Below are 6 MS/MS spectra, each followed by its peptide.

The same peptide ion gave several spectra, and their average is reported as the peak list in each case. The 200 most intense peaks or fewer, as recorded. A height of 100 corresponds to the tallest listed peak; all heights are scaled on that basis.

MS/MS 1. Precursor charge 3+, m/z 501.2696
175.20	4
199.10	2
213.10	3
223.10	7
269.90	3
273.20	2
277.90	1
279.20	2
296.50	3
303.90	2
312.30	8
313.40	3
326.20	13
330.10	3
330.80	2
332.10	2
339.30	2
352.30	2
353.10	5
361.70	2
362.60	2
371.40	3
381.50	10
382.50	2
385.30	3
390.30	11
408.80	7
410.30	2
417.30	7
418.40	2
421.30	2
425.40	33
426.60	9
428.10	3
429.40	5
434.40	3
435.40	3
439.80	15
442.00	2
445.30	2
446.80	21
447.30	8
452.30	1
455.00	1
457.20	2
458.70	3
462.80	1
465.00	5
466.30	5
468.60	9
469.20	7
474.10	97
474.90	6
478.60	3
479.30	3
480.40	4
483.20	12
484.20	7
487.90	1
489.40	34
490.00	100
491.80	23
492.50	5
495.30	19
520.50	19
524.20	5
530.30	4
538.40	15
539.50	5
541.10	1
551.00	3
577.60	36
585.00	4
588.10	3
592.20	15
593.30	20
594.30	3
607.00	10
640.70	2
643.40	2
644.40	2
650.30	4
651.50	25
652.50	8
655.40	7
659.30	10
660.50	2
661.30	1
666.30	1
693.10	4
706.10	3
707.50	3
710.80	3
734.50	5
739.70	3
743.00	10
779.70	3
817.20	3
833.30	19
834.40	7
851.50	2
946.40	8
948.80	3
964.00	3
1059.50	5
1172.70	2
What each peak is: 175.20: y(1) | 312.30: y(2) | 326.20: y(5)(2+) | 390.30: y(6)(2+) | 425.40: y(3) | 439.80: y(10)(3+) | 446.80: y(7)(2+) | 474.10: b(8)-H2O(2+) | 483.20: b(8)(2+) | 495.30: prec-H2O(3+) | 520.50: y(8)(2+) | 538.40: y(4) | 577.60: y(9)(2+) | 592.20: b(5)-H2O | 593.30: b(5)-NH3 | 594.30: b(5)-NH3 13C | 651.50: y(5) | 652.50: y(5) 13C | 659.30: y(10)(2+) | 851.50: b(7) | 946.40: b(8)-H2O
First choice: QGYNM(ox)LQLLIHR
How sure: almost certain

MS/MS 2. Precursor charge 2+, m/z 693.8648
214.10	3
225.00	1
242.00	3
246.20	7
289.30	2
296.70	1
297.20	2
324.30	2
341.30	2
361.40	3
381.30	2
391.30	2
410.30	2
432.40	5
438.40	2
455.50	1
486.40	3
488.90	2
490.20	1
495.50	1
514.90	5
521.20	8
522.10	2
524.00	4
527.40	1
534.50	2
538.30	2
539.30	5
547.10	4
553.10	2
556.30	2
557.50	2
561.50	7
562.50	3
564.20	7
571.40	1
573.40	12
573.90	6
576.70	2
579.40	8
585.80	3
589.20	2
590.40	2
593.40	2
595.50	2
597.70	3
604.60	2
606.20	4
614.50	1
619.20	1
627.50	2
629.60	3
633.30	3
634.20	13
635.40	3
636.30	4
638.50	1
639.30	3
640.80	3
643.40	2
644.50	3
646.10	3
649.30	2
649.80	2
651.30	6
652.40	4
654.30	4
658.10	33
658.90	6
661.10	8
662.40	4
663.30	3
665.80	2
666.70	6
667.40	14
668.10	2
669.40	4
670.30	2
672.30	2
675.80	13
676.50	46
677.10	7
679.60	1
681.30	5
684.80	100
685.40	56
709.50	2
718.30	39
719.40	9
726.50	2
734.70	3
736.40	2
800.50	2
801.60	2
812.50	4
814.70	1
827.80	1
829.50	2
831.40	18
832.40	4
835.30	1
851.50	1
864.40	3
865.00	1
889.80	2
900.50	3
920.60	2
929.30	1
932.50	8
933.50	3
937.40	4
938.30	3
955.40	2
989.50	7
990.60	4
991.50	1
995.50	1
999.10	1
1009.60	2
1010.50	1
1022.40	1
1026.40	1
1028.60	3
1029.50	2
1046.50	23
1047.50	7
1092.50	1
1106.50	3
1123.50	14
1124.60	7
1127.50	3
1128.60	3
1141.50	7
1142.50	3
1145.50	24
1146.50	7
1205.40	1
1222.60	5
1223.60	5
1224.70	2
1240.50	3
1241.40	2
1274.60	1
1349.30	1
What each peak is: 214.10: a(2) | 246.20: y(2) | 341.30: b(3) | 538.30: b(6)-H2O | 539.30: b(6)-NH3 | 556.30: b(6) | 573.40: y(12)(2+) | 651.30: b(7)-H2O | 669.40: b(7) | 670.30: b(7) 13C | 684.80: prec-H2O(2+) | 718.30: y(7) | 719.40: y(7) 13C | 831.40: y(8) | 832.40: y(8) 13C | 932.50: y(9) | 933.50: y(9) 13C | 937.40: b(10)-H2O | 938.30: b(10)-H2O 13C | 955.40: b(10) | 989.50: y(10) | 990.60: y(10) 13C | 1046.50: y(11) | 1047.50: y(11) 13C | 1123.50: b(12)-H2O | 1141.50: b(12) | 1142.50: b(12) 13C | 1145.50: y(12) | 1146.50: y(12) 13C | 1222.60: b(13)-H2O
First choice: QIVGGTLGNDADVK
How sure: almost certain

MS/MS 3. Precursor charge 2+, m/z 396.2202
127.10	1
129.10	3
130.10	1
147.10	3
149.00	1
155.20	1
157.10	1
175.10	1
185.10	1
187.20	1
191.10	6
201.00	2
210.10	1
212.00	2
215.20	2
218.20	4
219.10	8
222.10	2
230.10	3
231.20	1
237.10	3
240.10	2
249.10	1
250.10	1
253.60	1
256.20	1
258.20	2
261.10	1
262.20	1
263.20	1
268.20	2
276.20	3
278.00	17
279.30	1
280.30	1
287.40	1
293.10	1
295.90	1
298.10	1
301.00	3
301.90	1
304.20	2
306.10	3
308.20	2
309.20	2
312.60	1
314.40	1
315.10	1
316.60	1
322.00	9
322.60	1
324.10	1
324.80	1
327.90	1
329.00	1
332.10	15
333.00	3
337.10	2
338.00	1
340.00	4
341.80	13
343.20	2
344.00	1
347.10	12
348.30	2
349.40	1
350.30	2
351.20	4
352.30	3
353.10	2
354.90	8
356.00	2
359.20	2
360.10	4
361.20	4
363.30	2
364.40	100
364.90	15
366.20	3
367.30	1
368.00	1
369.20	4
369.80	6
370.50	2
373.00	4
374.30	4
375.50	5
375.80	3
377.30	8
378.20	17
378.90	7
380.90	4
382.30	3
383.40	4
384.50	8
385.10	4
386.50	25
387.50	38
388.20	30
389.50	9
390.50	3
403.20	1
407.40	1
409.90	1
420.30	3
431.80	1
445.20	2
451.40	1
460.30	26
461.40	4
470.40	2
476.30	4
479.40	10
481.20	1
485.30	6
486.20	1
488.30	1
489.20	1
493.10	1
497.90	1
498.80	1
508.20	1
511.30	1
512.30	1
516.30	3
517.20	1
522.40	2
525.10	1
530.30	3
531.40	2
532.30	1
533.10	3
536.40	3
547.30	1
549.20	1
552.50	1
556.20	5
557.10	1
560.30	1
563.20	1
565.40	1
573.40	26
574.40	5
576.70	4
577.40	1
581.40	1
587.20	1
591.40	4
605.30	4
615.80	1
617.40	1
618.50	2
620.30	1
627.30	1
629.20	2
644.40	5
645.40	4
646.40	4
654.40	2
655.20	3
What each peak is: 129.10: y(1)-H2O | 147.10: y(1) | 191.10: a(2) | 219.10: b(2) | 276.20: y(2) | 304.20: a(3) | 332.10: b(3) | 347.10: y(3) | 387.50: prec-H2O(2+) | 388.20: prec-NH3(2+) | 445.20: b(4) | 460.30: y(4) | 461.40: y(4) 13C | 516.30: b(5) | 517.20: b(5) 13C | 573.40: y(5) | 574.40: y(5) 13C | 644.40: y(6)
First choice: M(ox)AIIAEK
How sure: almost certain

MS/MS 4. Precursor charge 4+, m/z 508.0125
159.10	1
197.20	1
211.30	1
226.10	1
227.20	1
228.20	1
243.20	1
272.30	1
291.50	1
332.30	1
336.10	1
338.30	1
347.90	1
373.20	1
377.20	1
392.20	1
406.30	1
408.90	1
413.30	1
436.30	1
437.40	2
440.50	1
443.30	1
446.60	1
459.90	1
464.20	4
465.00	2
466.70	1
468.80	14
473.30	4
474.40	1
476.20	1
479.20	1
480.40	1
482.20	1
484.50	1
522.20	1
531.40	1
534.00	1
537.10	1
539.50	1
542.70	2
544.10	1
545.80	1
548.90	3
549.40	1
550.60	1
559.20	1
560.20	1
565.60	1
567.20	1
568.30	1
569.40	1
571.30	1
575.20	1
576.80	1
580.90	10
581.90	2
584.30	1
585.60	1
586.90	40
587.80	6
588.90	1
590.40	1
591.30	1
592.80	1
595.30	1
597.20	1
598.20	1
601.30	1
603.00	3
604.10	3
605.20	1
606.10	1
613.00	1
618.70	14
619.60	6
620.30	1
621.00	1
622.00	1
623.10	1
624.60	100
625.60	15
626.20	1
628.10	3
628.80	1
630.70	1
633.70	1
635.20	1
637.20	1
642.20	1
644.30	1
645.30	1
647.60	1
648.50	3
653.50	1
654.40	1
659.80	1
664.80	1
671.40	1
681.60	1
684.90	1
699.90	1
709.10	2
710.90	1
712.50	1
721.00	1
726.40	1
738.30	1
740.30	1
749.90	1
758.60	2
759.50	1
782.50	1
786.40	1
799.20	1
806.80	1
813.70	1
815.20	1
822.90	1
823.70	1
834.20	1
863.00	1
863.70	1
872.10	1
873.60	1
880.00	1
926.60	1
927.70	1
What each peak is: 548.90: y(13)(3+) | 580.90: y(14)-H2O(3+) | 586.90: y(14)(3+) | 618.70: y(15)-H2O(3+) or y(15)-NH3(3+) | 624.60: b(11)(2+) or y(15)(3+)
First choice: SAINQVVTRDYTIHM(ox)HK
How sure: almost certain

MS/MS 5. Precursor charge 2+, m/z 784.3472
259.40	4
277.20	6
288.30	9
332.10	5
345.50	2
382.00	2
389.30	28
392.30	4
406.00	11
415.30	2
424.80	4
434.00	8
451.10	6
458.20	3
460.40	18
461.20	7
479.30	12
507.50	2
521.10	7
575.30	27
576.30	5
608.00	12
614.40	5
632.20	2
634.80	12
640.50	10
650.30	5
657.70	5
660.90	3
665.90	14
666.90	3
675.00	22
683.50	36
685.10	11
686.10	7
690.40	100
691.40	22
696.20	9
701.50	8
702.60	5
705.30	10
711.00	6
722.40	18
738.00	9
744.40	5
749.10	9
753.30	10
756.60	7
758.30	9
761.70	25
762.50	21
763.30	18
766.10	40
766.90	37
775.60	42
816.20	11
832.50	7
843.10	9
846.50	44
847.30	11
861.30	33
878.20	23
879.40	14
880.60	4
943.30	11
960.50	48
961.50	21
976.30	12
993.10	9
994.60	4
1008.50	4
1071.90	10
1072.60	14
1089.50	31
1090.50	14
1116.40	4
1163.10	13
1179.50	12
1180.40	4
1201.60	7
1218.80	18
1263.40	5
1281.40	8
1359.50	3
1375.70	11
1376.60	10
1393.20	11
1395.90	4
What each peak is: 288.30: y(2) | 332.10: b(3)-H2O | 389.30: y(3) | 451.10: a(4) | 460.40: y(4) | 479.30: b(4) | 575.30: y(5) | 576.30: y(5) 13C | 683.50: y(12)(2+) | 690.40: y(6) | 691.40: y(6) 13C | 705.30: b(6)-NH3 | 722.40: b(6) | 775.60: prec-H2O(2+) | 846.50: y(8) | 861.30: b(8)-NH3 | 960.50: y(9) | 961.50: y(9) 13C | 976.30: b(9)-NH3 | 1072.60: y(10)-NH3 | 1089.50: y(10) | 1179.50: b(11) | 1180.40: b(11) 13C | 1201.60: y(11)-NH3 | 1218.80: y(11) | 1263.40: b(12)-NH3 | 1375.70: b(13)-H2O
First choice: SDFEENGVDDATLR
How sure: almost certain

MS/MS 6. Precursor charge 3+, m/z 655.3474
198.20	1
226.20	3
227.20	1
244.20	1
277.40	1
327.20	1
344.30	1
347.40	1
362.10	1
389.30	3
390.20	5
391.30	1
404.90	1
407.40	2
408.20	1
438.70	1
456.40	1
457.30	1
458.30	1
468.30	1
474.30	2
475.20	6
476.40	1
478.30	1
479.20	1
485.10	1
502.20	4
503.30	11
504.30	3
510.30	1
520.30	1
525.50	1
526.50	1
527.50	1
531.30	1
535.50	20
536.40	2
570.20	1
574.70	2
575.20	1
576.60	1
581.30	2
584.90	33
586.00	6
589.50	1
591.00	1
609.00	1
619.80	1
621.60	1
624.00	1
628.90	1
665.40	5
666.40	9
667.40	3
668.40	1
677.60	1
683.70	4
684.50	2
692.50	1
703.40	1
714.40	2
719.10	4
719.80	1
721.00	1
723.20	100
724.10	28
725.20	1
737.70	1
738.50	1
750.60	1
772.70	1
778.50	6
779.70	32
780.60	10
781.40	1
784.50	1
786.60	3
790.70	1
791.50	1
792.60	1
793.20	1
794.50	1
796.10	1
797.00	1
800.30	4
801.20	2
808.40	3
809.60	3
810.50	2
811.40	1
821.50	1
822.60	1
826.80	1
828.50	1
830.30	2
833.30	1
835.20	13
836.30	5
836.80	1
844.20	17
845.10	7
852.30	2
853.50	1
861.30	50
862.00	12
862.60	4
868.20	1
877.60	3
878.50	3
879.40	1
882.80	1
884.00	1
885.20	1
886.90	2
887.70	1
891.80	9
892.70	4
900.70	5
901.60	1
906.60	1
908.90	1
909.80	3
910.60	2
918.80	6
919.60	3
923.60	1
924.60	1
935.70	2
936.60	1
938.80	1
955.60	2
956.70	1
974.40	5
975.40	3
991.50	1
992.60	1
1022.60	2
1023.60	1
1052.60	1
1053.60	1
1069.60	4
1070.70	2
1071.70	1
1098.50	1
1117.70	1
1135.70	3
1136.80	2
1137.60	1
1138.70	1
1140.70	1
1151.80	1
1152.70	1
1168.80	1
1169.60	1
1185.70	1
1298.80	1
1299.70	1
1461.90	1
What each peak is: 226.20: b(2)-H2O | 502.20: b(4)-H2O | 503.30: b(4)-NH3 | 504.30: b(4)-NH3 13C | 535.50: y(9)(2+) | 584.90: y(10)(2+) | 665.40: b(5)-H2O | 666.40: b(5)-NH3 | 667.40: b(5)-NH3 13C | 723.20: y(12)(2+) | 778.50: b(6)-H2O | 779.70: y(13)(2+) | 808.40: y(7) | 844.20: b(14)-H2O(2+) | 861.30: y(14)(2+) | 878.50: b(7)-NH3 | 879.40: b(7)-NH3 13C | 918.80: y(15)(2+) | 1069.60: y(9) | 1070.70: y(9) 13C
First choice: QDYLYLVNFARAYSLK
How sure: almost certain

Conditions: Species sampled: Schizosaccharomyces pombe. Which fragmentation method? CID. Low-resolution MS/MS; allow 0.5 m/z on fragment masses.